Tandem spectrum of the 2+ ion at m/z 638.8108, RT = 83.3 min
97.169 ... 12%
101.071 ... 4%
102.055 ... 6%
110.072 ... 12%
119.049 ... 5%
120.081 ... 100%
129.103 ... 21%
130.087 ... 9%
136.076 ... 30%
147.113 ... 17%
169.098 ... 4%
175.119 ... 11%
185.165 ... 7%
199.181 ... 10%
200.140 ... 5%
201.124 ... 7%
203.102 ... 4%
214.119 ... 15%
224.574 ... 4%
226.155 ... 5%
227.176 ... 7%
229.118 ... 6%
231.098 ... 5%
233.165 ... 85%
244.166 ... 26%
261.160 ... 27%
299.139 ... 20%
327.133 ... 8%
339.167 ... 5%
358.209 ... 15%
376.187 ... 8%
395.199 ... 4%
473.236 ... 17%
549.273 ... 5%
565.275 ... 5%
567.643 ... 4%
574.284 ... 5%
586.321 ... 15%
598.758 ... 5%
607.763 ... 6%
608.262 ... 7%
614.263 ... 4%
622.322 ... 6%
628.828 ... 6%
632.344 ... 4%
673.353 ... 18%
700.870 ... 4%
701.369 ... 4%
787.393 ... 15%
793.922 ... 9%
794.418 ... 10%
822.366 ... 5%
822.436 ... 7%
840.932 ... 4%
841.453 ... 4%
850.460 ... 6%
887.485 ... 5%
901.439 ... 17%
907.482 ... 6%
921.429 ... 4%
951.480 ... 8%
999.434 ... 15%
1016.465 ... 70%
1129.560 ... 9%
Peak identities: 147.113 = y1; 244.166 = y2; 358.209 = y3; 473.236 = y4; 586.321 = y5; 673.353 = y6; 787.393 = y7; 901.439 = y8; 1016.465 = y9; 565.275 = y10²⁺; 261.160 = b2; 376.187 = b3; 129.103 = y1-H2O; 130.087 = y1-NH3; 226.155 = y2-H2O; 999.434 = y9-NH3; 233.165 = a2; 201.124 = internal SI; 229.118 = internal LD; 120.081 = F immonium
Proposed sequence: FLDNNSIDNPK, probability 0.99
PTMs: none
Formula: C55H85N15O20
Calculated monoisotopic mass: 1275.6095 Da
Protein match: Complex I assembly factor Egm, mitochondrial (Egm, Q5U117)
Protein positions: 489-499
Residues whose order the peaks leave open: none
Probable co-eluting peptide: YYESIQVTM[Oxidation]K [z=2] - 327.133 = b2; 395.199 = y3; 622.322 = y5; 822.436 = y7; 951.480 = y8

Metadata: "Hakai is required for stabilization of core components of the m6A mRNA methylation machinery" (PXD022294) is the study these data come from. The biological source of the sample is Drosophila melanogaster. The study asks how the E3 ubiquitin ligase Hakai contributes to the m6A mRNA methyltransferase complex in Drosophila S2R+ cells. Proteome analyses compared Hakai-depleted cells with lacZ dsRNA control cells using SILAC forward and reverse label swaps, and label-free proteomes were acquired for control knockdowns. The sample: strain: S2R+; material: cells; genotype: control knockdown (lacZ dsRNA). Protease used: trypsin. MS2 spectra: HCD, acquired on Q Exactive Plus.